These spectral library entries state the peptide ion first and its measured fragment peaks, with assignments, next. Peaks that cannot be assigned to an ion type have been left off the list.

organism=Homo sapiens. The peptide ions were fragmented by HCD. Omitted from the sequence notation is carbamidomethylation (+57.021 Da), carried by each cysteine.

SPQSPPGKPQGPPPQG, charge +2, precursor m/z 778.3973
```
101.0715  29 imm Q
127.0868  17 int. PG-CO
155.0816  15 int. PG
157.0973  14 a2
185.0925  10 b2
195.1131  7 int. PP
216.0984  6 int. QS
226.1189  19 int. PQ
252.1345  5 int. PPG
283.1771  6 int. PGK
295.1405  17 b3-H2O
301.1511  10 y3
313.1511  18 b3
372.1886  7 a4
380.2299  23 int. PPGK
382.1727  14 b4-H2O
398.2038  27 y4
400.1830  30 b4
495.2565  20 y5
530.2843  5 y11^2
552.2780  9 y6
578.8092  46 y12^2
605.3409  7 int. PPGKPQ
677.3483  8 y14-H2O^2
962.5054  13 y10
1059.5585  32 y11
1156.6116  100 y12
1243.6440  26 y13
```
Posterior probability: 0.99

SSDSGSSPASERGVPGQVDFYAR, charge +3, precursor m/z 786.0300
```
136.0762  7 imm Y
147.0765  35 a2
155.0812  6 int. PG
157.0609  42 b2-H2O
175.0716  41 b2
175.1190  28 y1
185.0558  9 int. SD-H2O
203.0661  29 int. SD
272.0883  53 b3-H2O
283.1408  19 int. PGQ
290.0978  24 b3
359.1193  7 b4-H2O
377.1303  8 b4
409.2165  7 y3
416.1403  16 b5-H2O
556.2878  100 y4
671.3160  20 y5
770.3820  20 y6
874.9391  12 y16^2
955.4665  8 y8
1034.4973  6 y9-H2O
1052.5178  81 y9
1304.5826  6 b14
```
Posterior probability: 0.99

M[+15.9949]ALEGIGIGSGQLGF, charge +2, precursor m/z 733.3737
```
120.0816  59 imm F
145.0615  20 int. GS
166.0870  83 y1
171.1135  35 int. GI
186.0883  35 int. GQ
191.0857  23 a2
219.0806  56 b2
223.1087  100 y2
273.1206  30 int. SGQ
330.1422  49 int. GSGQ
332.1646  86 b3
336.1933  49 y3
461.2082  44 b4
518.2302  50 b5
567.3173  23 b6-CH4SO
603.3204  41 a6
624.3378  22 b7-CH4SO
631.3156  70 b6
665.3282  51 y7
688.3372  66 b7
773.4263  25 a8
801.4194  60 b8
835.4338  31 y9
858.4427  23 b9
1112.5472  21 b12-H2O
1130.5582  51 b12
```
Posterior probability: 0.99

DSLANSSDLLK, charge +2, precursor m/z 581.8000
```
129.1024  12 y1-H2O
130.0863  12 y1-NH3
147.1130  15 y1
157.1337  19 int. LA-CO
173.1288  14 int. SL-CO
175.0710  27 a2
185.0540  9 b2-H2O
185.1282  16 int. LA
201.1237  5 int. SL
203.0659  32 b2
260.1961  11 y2
298.1395  100 b3-H2O
316.1503  35 b3
373.2810  17 y3
387.1863  7 b4
488.3091  6 y4
571.2413  6 b6-NH3
575.3401  22 y5
588.2617  5 b6
662.3736  42 y6
758.4061  6 y7-H2O
759.3898  22 y7-NH3
776.4135  98 y7
829.4383  5 y8-H2O
830.4297  13 y8-NH3
847.4515  94 y8
960.5284  5 y9
```
Posterior probability: 0.99